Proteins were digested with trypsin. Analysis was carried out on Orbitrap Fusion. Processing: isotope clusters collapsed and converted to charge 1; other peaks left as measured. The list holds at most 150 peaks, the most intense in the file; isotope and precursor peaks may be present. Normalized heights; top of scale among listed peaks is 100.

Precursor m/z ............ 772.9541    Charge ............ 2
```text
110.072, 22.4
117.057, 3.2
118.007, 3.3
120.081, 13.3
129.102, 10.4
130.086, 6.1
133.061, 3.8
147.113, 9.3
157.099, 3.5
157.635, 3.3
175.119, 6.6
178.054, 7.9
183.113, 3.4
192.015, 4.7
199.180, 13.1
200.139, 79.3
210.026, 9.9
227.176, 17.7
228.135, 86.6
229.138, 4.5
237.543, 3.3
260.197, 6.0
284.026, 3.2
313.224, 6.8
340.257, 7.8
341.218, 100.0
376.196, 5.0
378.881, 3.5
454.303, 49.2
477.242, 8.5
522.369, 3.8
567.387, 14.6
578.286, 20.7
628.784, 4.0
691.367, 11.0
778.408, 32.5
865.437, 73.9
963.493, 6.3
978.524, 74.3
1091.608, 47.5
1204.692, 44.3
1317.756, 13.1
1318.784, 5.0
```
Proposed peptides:
- NIILILSSITTNSR	99%
Chemical formula: C67H121N19O22
Precursor error: +0.2 ppm
Share of listed intensity explained: 80%
Bonds covered: 10 of 13
Neutral mass: 1543.894 Da
Ions assigned:
* 341.218 = b3
* 228.135 = b2
* 200.139 = a2
* 978.524 = y9
* 865.437 = y8
* 454.303 = b4
* 1091.608 = y10
* 1204.692 = y11
* 778.408 = y7
* 578.286 = y5
* 227.176 = int. II
* 567.387 = b5
* 199.180 = int. II-CO
* 477.242 = y4
* 313.224 = a3
* 175.119 = y1
* 376.196 = y3
* 229.138 = b2 13C